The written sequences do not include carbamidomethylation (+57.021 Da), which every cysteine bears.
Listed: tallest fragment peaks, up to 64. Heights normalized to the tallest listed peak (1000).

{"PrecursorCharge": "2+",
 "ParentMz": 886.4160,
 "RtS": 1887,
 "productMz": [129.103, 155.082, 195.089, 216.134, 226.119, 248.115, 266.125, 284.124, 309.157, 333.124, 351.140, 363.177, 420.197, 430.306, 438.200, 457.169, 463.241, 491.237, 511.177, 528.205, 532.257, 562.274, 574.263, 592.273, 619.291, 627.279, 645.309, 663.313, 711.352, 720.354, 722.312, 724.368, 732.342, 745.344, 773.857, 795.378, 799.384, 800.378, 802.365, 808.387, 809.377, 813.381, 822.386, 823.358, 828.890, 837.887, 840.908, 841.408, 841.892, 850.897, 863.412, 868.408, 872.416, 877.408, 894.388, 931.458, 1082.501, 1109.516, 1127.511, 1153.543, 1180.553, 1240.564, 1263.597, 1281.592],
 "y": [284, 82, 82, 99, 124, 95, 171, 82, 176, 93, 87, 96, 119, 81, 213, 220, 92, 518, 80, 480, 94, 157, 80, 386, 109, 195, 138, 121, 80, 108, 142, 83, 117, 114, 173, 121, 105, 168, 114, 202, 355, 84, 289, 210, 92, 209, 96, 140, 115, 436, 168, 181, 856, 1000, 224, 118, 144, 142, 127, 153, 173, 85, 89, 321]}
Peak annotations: no assignments
Potential peptides: not identified
Precursor neutral mass: 1770.817 Da

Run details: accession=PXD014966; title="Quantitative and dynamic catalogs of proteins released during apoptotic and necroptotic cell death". Organism of origin: Homo sapiens. Recorded for this sample: treatment: vehicle (DMSO); time: 7 h; method: label-free. Digestion: trypsin. Ion dissociation was performed by HCD.